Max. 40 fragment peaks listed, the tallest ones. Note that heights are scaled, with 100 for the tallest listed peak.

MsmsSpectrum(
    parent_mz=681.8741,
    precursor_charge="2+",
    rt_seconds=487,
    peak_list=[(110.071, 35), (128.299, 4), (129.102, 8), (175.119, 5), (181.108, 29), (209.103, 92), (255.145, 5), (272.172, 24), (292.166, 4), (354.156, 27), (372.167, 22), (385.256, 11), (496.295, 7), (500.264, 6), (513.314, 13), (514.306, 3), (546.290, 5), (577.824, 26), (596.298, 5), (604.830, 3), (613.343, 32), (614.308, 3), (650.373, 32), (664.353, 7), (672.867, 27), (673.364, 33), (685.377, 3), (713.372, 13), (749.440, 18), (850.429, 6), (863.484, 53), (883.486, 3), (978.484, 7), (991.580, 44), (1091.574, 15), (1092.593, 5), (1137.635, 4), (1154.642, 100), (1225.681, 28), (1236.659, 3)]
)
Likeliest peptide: HAYKNVHQIPR
Match probability: 0.99
Modifications: none
Theoretical neutral mass: 1361.7317 Da
Precursor mass error: +1.5 ppm
Taxon: Akkermansia muciniphila
Observed mass: 1361.734 Da
Order not fixed by the main ion series: none
Peak identities: 175.119: y1; 272.172: y2; 385.256: y3; 513.314: y4; 650.373: y5; 749.440: y6; 863.484: y7; 991.580: y8; 496.295: y8^2+; 1154.642: y9; 577.824: y9^2+; 1225.681: y10; 613.343: y10^2+; 209.103: b2; 372.167: b3; 500.264: b4; 614.308: b5; 713.372: b6; 850.429: b7; 978.484: b8; 1091.574: b9; 546.290: b9^2+; 255.145: y2-NH3; 604.830: y10-NH3^2+; 354.156: b3-H2O; 596.298: b5-H2O; 181.108: a2; 685.377: a6; 672.867: precursor-H2O^2+; 673.364: precursor-NH3^2+; 292.166: int(YK); 110.071: imm H

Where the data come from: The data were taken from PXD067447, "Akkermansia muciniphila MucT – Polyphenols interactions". Sample source (organism): Akkermansia muciniphila ATCC BAA-835. Recorded for this sample: strain: MucT (ATCC BAA-835); material: cells; medium: basal medium; treatment: vehicle control; time: 21 h. Digest: trypsin. Tandem mass spectra were obtained on Orbitrap Exploris 480 by means of HCD fragmentation.